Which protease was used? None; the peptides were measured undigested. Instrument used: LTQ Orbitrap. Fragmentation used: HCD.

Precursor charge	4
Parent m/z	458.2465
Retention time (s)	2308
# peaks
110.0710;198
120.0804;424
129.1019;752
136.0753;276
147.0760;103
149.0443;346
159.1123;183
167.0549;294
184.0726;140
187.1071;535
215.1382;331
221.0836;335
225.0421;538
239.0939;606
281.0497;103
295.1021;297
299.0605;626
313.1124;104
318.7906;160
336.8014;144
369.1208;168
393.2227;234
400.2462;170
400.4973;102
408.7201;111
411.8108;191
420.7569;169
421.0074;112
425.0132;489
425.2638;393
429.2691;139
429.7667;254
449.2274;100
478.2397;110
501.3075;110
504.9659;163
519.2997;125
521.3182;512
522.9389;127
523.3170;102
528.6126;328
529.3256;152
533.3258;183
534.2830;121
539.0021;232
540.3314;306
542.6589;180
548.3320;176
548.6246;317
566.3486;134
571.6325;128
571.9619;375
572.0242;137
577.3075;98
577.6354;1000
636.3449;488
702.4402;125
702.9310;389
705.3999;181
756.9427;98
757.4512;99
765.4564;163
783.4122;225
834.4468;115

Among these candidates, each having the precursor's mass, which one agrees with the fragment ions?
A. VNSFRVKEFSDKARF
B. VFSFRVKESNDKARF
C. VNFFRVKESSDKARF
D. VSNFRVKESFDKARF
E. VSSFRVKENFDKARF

The answer is E. Matched b and y ions by option: 4 for A, 5 for B, 5 for C, 7 for D and 9 for E.

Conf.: almost certain
Fragment annotation: 577.6354 is y14^3, 187.1071 is b2, 521.3182 is y4, 636.3449 is y5, 120.0804 is immonium F, 548.6246 is y13^3, 393.2227 is y3, 783.4122 is y6, 159.1123 is a2, 478.2397 is int SSFR, 449.2274 is y7^2, 577.3075 is b5